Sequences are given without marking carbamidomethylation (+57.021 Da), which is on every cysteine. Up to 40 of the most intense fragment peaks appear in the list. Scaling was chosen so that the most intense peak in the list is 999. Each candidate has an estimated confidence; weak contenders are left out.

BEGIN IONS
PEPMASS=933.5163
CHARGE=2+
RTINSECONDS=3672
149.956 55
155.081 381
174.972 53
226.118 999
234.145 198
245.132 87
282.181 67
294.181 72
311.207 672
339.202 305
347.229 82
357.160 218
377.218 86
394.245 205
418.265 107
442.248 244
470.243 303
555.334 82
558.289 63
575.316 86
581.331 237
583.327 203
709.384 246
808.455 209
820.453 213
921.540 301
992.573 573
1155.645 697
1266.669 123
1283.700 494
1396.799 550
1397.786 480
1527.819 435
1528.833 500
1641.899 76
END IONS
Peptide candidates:
  GPAIMLQYALVQYALSK [near certain]
Modified residues: none | Error: +3.2 ppm | Intensity explained: 78% | Bonds covered: 14 of 16 | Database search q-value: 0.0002 | Measured neutral mass: 1865.018 Da | Residues the ladder does not order: G1-P2, S16-K17
Interpreted peaks: 155.081 b2, 226.118 b3, 234.145 y2, 245.132 internal IM, 282.181 internal PAI, 311.207 a4, 339.202 b4, 347.229 y3, 418.265 y4, 442.248 a5, 470.243 b5, 555.334 a6, 581.331 y5, 583.327 b6, 709.384 y6, 808.455 y7, 921.540 y8, 992.573 y9, 1155.645 y10, 1266.669 y11-NH3, 1283.700 y11, 1527.819 y13, 1528.833 y13 iso1

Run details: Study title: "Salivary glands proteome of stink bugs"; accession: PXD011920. Sample details: material: salivary glands (mature females); extract: soluble protein, trypsin digest. The protease used was trypsin. Acquisition was done on Q Exactive Plus.